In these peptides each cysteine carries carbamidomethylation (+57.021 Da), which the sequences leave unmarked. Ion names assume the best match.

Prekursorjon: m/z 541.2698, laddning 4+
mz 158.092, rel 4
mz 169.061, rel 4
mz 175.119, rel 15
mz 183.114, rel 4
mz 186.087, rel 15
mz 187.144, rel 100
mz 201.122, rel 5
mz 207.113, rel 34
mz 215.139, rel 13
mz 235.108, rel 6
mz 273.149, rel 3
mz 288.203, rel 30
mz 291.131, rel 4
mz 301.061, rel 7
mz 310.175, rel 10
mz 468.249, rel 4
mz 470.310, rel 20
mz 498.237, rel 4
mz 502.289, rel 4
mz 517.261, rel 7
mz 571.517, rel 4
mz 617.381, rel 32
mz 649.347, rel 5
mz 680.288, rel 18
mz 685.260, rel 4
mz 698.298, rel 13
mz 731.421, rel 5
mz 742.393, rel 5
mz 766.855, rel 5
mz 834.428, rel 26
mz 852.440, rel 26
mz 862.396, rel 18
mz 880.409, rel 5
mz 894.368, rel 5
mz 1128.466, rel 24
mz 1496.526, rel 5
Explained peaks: {"y1": 175.119, "y2": 288.203, "y4": 502.289, "b13++": 766.855, "b16++": 880.409, "y1-NH3": 158.092}
Best hit: KYM[Oxidation]EPFSYPKTGSGAVDIR (prob. 90%)
Formula: C97H148N24O30S; Monoisotopic mass: 2161.0514 Da; Precursor error: -0.6 ppm; Explained intensity: 13%; Species: Flavobacterium johnsoniae; Measured neutral mass: 2161.050 Da

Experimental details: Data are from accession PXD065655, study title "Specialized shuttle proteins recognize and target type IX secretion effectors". This one is from Flavobacterium johnsoniae. The sample: strain: CJ1827 (streptomycin-resistant derivative of ATCC 17061); material: cell lysate; medium: Casitone Yeast Extract (CYE); extract: anti-GFP co-immunoprecipitation after DSSO cross-linking. For digestion, trypsin was used. Acquisition was done on Q Exactive Plus. Charge deconvolution was applied to those fragments whose charge was readable.